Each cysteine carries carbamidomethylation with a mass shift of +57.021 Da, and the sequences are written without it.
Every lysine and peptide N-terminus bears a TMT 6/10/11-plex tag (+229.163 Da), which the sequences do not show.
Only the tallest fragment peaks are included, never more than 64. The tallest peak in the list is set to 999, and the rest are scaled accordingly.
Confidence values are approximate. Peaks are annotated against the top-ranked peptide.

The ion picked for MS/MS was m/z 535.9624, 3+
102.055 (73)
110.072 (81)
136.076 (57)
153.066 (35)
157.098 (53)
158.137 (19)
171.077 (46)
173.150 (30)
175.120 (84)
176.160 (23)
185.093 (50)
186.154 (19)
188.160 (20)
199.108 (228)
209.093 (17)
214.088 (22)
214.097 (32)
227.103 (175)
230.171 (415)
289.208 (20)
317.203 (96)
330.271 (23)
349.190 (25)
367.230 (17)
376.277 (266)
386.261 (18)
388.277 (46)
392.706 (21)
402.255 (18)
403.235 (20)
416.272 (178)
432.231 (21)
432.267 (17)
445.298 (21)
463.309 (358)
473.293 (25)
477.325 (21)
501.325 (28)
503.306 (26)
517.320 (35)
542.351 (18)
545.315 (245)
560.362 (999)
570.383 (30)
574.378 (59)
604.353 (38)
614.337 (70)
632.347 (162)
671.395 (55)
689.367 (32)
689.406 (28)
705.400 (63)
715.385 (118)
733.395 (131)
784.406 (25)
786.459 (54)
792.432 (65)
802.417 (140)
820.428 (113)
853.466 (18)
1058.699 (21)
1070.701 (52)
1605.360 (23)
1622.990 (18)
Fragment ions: 560.362 (y3), 230.171 (cleaved tag), 463.309 (y2), 376.277 (y1), 545.315 (b3), 199.108 (int PE-CO), 416.272 (b2), 227.103 (int PE), 632.347 (b4), 802.417 (b6-H2O), 733.395 (b5), 715.385 (b5-H2O), 820.428 (b6), 317.203 (b1), 102.055 (Imm-E), 614.337 (b4-H2O), 792.432 (a6), 705.400 (a5), 671.395 (y4-H2O), 786.459 (y5), 157.098 (int SP-CO), 185.093 (int SP), 388.277 (a2), 604.353 (a4), 517.320 (a3), 689.406 (y4), 445.298 (y2-H2O), 289.208 (a1), 542.351 (y3-H2O), 209.093 (int PE-H2O)
Putative peptide: SVESTSPEPSK (very high, 99%)
Mods: only the fixed ones
Molecular formula: C63[13C]8H118N14[15N]2O25
Explained intensity: 81%
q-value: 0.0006
Protein match: Protein SON (SON, P18583)
Organism: Homo sapiens
Measured neutral mass: 1604.865 Da
Order not fixed by the main ion series: none

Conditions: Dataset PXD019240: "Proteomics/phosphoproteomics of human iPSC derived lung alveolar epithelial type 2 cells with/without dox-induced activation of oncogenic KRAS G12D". Species: Homo sapiens. Protease used: trypsin. MS used: Q Exactive HF-X. Peaks come from MaxQuant's processed lists, in which most multiply charged fragments are given as 1+.